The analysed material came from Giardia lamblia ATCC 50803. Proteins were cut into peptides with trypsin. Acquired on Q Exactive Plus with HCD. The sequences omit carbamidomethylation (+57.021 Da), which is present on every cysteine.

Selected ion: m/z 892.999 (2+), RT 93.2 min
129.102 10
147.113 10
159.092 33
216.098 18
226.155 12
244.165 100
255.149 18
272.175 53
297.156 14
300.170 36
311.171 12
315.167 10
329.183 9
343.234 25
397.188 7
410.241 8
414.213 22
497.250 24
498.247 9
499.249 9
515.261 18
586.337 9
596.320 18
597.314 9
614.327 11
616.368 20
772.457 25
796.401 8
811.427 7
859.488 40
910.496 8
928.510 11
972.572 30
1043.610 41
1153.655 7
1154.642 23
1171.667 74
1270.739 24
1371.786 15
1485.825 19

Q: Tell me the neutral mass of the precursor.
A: 1783.983 Da, which is the difference m/z − 1.00728 multiplied by 2.

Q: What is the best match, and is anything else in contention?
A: WLNTVQALSGVSSVVPK
Probability correct: 0.99

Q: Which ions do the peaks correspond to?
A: {"147.113": "y1", "244.165": "y2", "343.234": "y3", "616.368": "y6", "772.457": "y8", "859.488": "y9", "972.572": "y10", "1043.610": "y11", "1171.667": "y12", "586.337": "y12^2", "1270.739": "y13", "1371.786": "y14", "1485.825": "y15", "300.170": "b2", "414.213": "b3", "515.261": "b4", "614.327": "b5", "129.102": "y1-H2O", "226.155": "y2-H2O", "1153.655": "y12-H2O", "1154.642": "y12-NH3", "397.188": "b3-NH3", "497.250": "b4-H2O", "596.320": "b5-H2O", "796.401": "b7-NH3", "272.175": "a2", "216.098": "internal NT", "297.156": "internal NTV-H2O", "311.171": "internal LNT-H2O", "315.167": "internal NTV", "329.183": "internal LNT", "159.092": "imm. W"}

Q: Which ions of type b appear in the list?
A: b2, b3, b4 and b5.

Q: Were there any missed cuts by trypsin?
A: None present.

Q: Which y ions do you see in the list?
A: y1, y2, y3, y6, y8, y9, y10, y11, y12, y13, y14 and y15.